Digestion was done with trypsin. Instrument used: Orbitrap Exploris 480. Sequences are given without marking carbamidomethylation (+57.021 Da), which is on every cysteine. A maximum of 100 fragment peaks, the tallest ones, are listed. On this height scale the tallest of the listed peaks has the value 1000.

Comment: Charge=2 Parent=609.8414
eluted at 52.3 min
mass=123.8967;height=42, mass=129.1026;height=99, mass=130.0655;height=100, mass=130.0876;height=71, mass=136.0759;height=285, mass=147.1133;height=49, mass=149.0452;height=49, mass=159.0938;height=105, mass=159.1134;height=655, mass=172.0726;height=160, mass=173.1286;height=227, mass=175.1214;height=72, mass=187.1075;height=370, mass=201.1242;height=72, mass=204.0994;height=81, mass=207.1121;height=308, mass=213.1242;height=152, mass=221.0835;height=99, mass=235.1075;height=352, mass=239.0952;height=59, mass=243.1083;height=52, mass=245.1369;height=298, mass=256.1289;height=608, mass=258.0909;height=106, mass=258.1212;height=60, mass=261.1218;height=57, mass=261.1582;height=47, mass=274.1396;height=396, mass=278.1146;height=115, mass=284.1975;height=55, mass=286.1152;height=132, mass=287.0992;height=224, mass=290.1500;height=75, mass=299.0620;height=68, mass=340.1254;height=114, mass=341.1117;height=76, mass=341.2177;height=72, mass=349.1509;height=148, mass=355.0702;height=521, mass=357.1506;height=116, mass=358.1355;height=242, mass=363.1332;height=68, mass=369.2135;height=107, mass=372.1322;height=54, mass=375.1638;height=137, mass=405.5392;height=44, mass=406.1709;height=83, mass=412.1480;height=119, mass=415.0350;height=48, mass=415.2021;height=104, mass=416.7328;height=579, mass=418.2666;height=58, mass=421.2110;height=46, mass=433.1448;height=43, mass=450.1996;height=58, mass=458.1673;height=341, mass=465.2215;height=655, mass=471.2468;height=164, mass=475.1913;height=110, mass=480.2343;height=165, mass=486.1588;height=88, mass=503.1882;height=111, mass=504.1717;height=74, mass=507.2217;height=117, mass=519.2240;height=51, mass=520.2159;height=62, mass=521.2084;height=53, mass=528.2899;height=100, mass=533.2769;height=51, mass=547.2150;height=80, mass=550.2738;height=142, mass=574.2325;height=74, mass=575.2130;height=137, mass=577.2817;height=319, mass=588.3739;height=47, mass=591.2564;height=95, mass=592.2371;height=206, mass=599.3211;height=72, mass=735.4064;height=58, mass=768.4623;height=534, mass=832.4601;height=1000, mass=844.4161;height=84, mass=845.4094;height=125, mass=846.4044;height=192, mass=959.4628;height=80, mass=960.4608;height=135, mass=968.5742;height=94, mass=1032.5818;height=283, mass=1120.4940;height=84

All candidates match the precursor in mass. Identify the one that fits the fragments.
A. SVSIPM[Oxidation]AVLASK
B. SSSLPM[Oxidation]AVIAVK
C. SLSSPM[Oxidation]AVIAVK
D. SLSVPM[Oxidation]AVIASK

A, that is, SVSIPM[Oxidation]AVLASK. b and y ions matched: 9 for A, 1 for B, 2 for C and 7 for D.

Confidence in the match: very strong
Peak assignments: 129.1026 [y1-H2O], 130.0876 [y1-NH3], 147.1133 [y1], 159.1134 [a2], 187.1075 [b2], 256.1289 [b3-H2O], 274.1396 [b3], 284.1975 [internal AVL], 369.2135 [b4-H2O], 415.2021 [internal PM[Oxidation]AV], 416.7328 [y8^2], 418.2666 [y4], 588.3739 [y6], 599.3211 [internal PM[Oxidation]AVLA], 735.4064 [y7], 768.4623 [y8-CH4SO], 832.4601 [y8], 968.5742 [y10-CH4SO], 1032.5818 [y10]